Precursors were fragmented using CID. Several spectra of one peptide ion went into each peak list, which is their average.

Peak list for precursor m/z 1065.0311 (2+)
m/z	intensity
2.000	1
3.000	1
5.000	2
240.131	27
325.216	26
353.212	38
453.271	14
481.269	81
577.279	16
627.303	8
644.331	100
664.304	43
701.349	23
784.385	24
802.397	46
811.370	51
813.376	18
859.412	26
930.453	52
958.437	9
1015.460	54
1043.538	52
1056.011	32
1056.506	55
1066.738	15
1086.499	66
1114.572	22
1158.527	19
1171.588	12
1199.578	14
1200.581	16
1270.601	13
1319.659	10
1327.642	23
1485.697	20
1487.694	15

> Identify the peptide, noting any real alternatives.
PAAIQYGTGAIAGFFSEDSVK - 99%

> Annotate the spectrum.
240.131: b3
325.216: a4
353.212: b4
453.271: a5
481.269: b5
577.279: y5
627.303: b6-NH3
644.331: b6
664.304: y6
701.349: b7
784.385: b8-H2O
802.397: b8
811.370: y7
859.412: b9
930.453: b10
958.437: y8
1015.460: y9
1043.538: b11
1056.011: p-H2O++
1056.506: p-NH3++
1086.499: y10
1114.572: b12
1171.588: b13
1199.578: y11
1200.581: y11 isotope
1270.601: y12
1327.642: y13
1485.697: y15

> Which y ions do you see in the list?
y5, y6, y7, y8, y9, y10, y11, y12, y13 and y15.

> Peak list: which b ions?
b3, b4, b5, b6, b7, b8, b9, b10, b11, b12 and b13.